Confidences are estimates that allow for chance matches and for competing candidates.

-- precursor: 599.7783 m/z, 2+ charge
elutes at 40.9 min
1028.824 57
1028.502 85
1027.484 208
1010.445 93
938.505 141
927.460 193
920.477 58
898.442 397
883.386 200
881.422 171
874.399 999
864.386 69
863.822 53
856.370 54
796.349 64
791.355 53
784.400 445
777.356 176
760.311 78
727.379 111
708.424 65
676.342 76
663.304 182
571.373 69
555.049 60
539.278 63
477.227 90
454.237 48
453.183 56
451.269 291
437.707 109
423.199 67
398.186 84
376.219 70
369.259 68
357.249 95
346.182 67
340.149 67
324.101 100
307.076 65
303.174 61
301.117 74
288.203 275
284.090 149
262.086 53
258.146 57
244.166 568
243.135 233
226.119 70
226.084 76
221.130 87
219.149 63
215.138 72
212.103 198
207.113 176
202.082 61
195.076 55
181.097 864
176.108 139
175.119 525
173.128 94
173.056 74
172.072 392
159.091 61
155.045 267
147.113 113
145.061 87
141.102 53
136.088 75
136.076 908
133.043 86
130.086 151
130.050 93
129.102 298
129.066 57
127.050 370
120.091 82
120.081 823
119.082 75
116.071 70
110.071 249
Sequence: GNENGEFYLR, probability 99%
Mods: none
Bond coverage: 7 of 9
Protein match: EGF-containing fibulin-like extracellular matrix protein 1 (EFEMP1, Q12805)
Organism: Homo sapiens
Measured neutral mass: 1197.542 Da
Cleavage: one end was not made by the enzyme
What each peak is:
| m/z | ion |
|---|---|
| 136.076 | immonium Y |
| 120.081 | immonium F |
| 175.119 | y1 |
| 784.400 | y6 |
| 898.442 | y7 |
| 172.072 | b2 |
| 451.269 | y3 |
| 288.203 | y2 |
| 155.045 | b2-NH3 |
| 1027.484 | y8 |
| 881.422 | y7-NH3 |
| 284.090 | b3-NH3 |
| 727.379 | y5 |
| 301.117 | b3 |

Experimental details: Sample origin: Homo sapiens. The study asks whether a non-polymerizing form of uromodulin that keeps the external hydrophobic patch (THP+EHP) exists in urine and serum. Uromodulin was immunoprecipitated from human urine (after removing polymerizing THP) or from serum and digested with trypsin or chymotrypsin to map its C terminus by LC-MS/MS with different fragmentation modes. Sample conditions: material: urine; method: Orbitrap Exploris 480, FAIMS 3 compensation voltages, 180 min gradient. The digest was prepared with trypsin. Peptides were fragmented with HCD.